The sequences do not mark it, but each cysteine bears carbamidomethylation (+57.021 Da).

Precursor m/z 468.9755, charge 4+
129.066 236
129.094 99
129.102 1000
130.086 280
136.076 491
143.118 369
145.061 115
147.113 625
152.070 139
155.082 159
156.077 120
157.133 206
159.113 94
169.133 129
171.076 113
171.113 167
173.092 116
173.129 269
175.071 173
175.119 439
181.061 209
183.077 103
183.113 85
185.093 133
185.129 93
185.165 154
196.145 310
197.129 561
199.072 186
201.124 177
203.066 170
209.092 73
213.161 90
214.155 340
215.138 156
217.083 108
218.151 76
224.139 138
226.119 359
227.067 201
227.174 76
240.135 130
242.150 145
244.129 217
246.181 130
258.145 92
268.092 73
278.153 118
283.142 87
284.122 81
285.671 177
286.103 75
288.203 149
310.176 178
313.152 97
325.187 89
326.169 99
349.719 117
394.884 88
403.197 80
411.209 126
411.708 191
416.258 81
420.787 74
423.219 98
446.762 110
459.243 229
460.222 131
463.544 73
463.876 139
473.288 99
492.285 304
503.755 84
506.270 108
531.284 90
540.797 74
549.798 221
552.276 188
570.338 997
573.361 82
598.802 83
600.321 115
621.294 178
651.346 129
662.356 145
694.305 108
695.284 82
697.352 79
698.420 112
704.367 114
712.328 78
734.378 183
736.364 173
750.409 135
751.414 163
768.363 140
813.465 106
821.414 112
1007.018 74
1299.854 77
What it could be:
#1 NM(ox)HQM(ox)TDGLDKPGQIR (99%)
Theoretical neutral mass: 1871.8618 Da
Error: +5.9 ppm
Explained intensity: 16%
Cleavages seen: 9 of 15
Observed mass: 1871.873 Da
Peak annotations: 175.119 = y1; 285.671 = y5^2+; 288.203 = y2; 349.719 = y6^2+; 416.258 = y3; 473.288 = y4; 492.285 = y9^2+; 540.797 = y10-H2O^2+; 549.798 = y10^2+; 570.338 = y5; 600.321 = y11^2+

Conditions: The sample under study is from Mus musculus. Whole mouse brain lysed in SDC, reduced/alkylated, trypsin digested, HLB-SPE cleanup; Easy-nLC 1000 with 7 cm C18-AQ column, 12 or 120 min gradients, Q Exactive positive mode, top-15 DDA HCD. The sample: material: brain tryptic digest; dose: 100 ng peptide injected. Digestion enzyme: trypsin. Acquisition details: instrument Q Exactive, fragmentation HCD.